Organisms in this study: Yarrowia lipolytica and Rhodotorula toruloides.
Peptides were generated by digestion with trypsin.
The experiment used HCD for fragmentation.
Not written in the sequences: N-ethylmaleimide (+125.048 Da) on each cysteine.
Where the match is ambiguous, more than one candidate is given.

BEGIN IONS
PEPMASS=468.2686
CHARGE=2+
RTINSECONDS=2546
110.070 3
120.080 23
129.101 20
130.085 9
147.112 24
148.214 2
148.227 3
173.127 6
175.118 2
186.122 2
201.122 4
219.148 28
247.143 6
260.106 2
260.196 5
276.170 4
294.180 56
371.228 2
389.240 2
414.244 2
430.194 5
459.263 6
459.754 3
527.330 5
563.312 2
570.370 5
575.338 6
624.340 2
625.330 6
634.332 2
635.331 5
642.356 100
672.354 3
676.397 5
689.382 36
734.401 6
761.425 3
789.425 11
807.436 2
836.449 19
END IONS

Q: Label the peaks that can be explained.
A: 120.080: imm F, 129.101: y1-H2O, 130.085: y1-NH3, 147.112: y1, 173.127: internal SL-CO, 201.122: internal SL, 276.170: y2-H2O, 294.180: y2, 371.228: internal SLGL, 414.244: b4, 459.263: parent-H2O++, 459.754: parent-NH3++, 527.330: b5, 624.340: b6-H2O, 625.330: b6-NH3, 642.356: b6, 761.425: y7-H2O, 789.425: b7

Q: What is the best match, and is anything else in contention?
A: RSLGLDFK - 95%